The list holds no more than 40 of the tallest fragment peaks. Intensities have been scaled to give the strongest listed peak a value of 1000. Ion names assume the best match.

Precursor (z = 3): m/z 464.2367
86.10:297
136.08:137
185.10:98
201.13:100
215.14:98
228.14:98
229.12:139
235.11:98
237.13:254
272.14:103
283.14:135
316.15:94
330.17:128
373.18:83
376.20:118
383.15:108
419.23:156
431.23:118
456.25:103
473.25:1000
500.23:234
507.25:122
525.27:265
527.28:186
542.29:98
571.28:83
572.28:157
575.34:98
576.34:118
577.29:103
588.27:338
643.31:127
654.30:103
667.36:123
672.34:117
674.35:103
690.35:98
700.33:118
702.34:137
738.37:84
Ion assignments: 376.20 y3 +SNR | 473.25 y4 +P | 237.13 y4^2 | 588.27 y5 +D | 235.11 b2 +FS | 419.23 b4 +IA | 690.35 b7 +PSS | 672.34 b7-H2O | 500.23 int PSSLD | 86.10 immonium L/I
Top hit: FSIAPSSLDPSNR
Est. probability: 99%
Mods: none; Explained intensity: 43%; Bond coverage: 6 of 12; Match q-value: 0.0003; Source protein: Serine/threonine-protein kinase PLK1 (PLK1, P53350); Position in protein: 325-337; Residues the ladder does not order: F1-S2, I3-A4, P5-S7, S11-R13

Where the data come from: The sample was obtained from Homo sapiens. One-shot shotgun proteome profiling of a human induced pluripotent stem cell line without prefractionation, using a long monolithic silica C18 capillary column and a long gradient. Measurements were made in triplicate to build a customised protein database. Enzymatic digestion was performed using trypsin. The mass spectrometer used for acquisition was TripleTOF 5600.